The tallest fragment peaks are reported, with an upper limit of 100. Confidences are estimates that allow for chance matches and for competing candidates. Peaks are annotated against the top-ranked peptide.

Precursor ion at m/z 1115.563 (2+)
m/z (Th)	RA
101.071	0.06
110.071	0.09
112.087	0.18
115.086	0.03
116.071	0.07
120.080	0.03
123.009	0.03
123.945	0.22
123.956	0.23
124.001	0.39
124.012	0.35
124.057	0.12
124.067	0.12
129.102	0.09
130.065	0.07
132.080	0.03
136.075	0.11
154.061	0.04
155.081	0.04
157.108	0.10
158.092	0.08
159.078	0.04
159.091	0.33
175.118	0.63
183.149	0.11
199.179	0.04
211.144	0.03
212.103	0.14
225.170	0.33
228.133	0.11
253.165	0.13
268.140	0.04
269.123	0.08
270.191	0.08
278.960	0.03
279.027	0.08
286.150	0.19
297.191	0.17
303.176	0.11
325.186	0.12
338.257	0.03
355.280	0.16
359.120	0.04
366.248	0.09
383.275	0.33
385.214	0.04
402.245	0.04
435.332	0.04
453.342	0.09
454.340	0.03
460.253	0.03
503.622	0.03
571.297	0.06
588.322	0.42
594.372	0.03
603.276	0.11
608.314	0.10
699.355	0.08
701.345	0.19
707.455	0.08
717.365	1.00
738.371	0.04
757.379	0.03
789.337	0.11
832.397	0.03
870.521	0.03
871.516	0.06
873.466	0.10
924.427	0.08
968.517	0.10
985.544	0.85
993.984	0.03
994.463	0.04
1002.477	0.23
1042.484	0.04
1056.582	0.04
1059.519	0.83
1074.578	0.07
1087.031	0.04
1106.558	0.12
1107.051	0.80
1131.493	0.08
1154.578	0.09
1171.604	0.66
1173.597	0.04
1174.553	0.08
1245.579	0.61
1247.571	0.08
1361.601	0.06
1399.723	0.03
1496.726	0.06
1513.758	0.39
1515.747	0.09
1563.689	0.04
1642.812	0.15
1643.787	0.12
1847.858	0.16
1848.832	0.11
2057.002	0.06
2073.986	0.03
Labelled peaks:
m/z 175.118: y1 +R
m/z 303.176: y2 +Q
m/z 402.245: y3 +V
m/z 588.322: y4 +W
m/z 717.365: y5 +E
m/z 832.397: y6 +D
m/z 1059.519: y8 +LN
m/z 1174.553: y9 +D
m/z 1245.579: y10 +A
m/z 1847.858: y16
m/z 924.427: y16++
m/z 270.191: b2 +RI
m/z 383.275: b3 +I
m/z 594.372: b6 +PGG
m/z 707.455: b7 +I
m/z 870.521: b8 +Y
m/z 985.544: b9 +D
m/z 1056.582: b10 +A
m/z 1171.604: b11 +D
m/z 1513.758: b14 +LND
m/z 757.379: b14++
m/z 1642.812: b15 +E
m/z 157.108: y1-H2O
m/z 158.092: y1-NH3
m/z 286.150: y2-NH3
m/z 385.214: y3-NH3
m/z 571.297: y4-NH3
m/z 699.355: y5-H2O
m/z 1042.484: y8-NH3
m/z 2057.002: y18-NH3
m/z 253.165: b2-NH3
m/z 366.248: b3-NH3
m/z 968.517: b9-NH3
m/z 1154.578: b11-NH3
m/z 1496.726: b14-NH3
m/z 355.280: a3
m/z 1106.558: p-H2O++
m/z 1107.051: p-NH3++
m/z 155.081: int(PG)
m/z 183.149: int(IP-CO)
m/z 211.144: int(IP)
m/z 212.103: int(PGG)
m/z 228.133: int(LN)
m/z 325.186: int(IPGG)
m/z 359.120: int(NDE)
m/z 603.276: int(PGGIYD)
m/z 101.071: immonium Q
m/z 112.087: immonium R-NH3
m/z 136.075: immonium Y
m/z 159.091: immonium W
Ranking:
  RIIPGGIYDADLNDEWVQR	99%
Molecular formula: C99H152N28O31 | Calculated monoisotopic mass: 2229.1178 Da | Bond coverage: 14 of 18 | Protein's organism: Homo sapiens | Observed mass: 2229.111 Da

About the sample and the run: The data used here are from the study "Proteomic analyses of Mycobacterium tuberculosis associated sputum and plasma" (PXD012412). Species in the dataset: Mycobacterium tuberculosis and Homo sapiens. Sample conditions: extract: FASP tryptic digest. Cleavage enzyme: trypsin. Instrument used: Q Exactive. Fragmentation used: HCD.